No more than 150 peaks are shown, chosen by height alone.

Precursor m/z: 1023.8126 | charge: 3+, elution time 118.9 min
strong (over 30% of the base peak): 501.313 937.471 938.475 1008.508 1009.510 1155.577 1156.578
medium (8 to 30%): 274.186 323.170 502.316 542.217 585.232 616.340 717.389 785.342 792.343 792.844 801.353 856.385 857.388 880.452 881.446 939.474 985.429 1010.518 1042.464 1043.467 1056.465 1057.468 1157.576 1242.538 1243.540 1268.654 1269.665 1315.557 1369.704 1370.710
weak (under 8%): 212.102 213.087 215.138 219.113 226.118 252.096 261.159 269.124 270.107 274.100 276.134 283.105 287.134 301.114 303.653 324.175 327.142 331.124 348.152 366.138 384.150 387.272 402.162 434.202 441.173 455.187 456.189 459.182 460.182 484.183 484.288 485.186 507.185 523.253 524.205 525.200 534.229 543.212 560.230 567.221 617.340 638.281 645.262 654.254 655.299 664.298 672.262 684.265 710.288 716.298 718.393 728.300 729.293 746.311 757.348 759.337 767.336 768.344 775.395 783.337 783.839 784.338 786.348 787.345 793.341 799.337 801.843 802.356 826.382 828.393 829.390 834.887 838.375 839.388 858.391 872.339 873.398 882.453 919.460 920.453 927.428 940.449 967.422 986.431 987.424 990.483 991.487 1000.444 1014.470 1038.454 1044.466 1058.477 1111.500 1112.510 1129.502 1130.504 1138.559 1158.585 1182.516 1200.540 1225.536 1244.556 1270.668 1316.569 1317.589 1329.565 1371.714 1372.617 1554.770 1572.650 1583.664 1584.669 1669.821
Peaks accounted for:
274.19,y2
387.27,y3
501.31,y4
616.34,y5
717.39,y6
880.45,y7
937.47,y8
1008.51,y9
1155.58,y10
1268.65,y11
1369.70,y12
1554.77,y14
1669.82,y15
684.27,b6
872.34,b8
985.43,b9
1056.47,b10
1242.54,b11
1329.57,b12
1572.65,b15
484.29,y4-NH3
919.46,y8-H2O
920.45,y8-NH3
990.48,y9-H2O
991.49,y9-NH3
1138.56,y10-NH3
967.42,b9-H2O
1038.45,b10-H2O
215.14,internal TL
219.11,internal FA
261.16,internal LF
269.12,internal GQT-H2O
276.13,internal FAG
287.13,internal GQT
301.11,internal DGQ
331.12,internal TDN
402.16,internal DGQT
460.18,internal WSAD
484.18,internal PPQ[Deamidated]C[Carbamidomethyl]
585.23,internal PPQ[Deamidated]C[Carbamidomethyl]T
672.26,internal PPQ[Deamidated]C[Carbamidomethyl]TS
485.19,internal PPQ[Deamidated]C[Carbamidomethyl] isotope
502.32,y4 isotope
617.34,y5 isotope
718.39,y6 isotope
938.48,y8 isotope
939.47,y8 2nd isotope
986.43,b9 isotope
1009.51,y9 isotope
1010.52,y9 2nd isotope
1057.47,b10 isotope
1058.48,b10 2nd isotope
1156.58,y10 isotope
1157.58,y10 2nd isotope
1158.59,y10 3rd isotope
1243.54,b11 isotope
1269.67,y11 isotope
1270.67,y11 2nd isotope
1370.71,y12 isotope
1371.71,y12 2nd isotope
Best match: AEPPQ[Deamidated]C[Carbamidomethyl]TSLAWSADGQTLFAGYTDNLVR
Certainty: 0.90
Formula: C134H201N35O46S | Monoisotopic mass: 3068.4186 Da | Error: -0.8 ppm | Share of listed intensity explained: 66% | Bonds covered: 20 of 27 | Protein: Small ribosomal subunit protein RACK1 (RACK1, P63244)

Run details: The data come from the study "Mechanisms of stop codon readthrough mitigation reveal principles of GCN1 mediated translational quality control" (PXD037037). Organisms in this study: Caenorhabditis elegans and Homo sapiens. The digesting enzyme was trypsin. The spectra come from Q Exactive HF, and fragmentation was by HCD.